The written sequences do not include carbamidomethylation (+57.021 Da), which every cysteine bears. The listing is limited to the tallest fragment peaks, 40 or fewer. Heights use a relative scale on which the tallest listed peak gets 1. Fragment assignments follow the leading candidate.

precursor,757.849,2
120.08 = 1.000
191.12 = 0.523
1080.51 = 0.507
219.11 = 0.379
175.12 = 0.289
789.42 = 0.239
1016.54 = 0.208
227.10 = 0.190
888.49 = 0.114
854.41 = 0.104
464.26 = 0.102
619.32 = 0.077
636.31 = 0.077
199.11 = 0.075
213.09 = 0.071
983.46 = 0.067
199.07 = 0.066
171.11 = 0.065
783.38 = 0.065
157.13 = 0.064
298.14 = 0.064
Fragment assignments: 175.12 [y1 +R], 464.26 [y4 +AFA], 636.31 [y6 +GD], 783.38 [y7 +F], 854.41 [y8 +A], 983.46 [y9 +E], 1080.51 [y10 +P], 219.11 [b2 +FA], 191.12 [a2], 199.11 [internal PE-CO], 213.09 [internal DP], 227.10 [internal PE], 298.14 [internal PEA], 120.08 [imm F]
Proposed peptide: FATDPEAFGDAFAR 0.99
Modifications: none
Matched intensity: 81%
Precursor neutral mass: 1513.683 Da

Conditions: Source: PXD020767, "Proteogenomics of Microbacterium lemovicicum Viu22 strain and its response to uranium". The biological material was derived from Microbacterium sp. LEw-1055. Enzyme: trypsin. The data come from Q Exactive HF.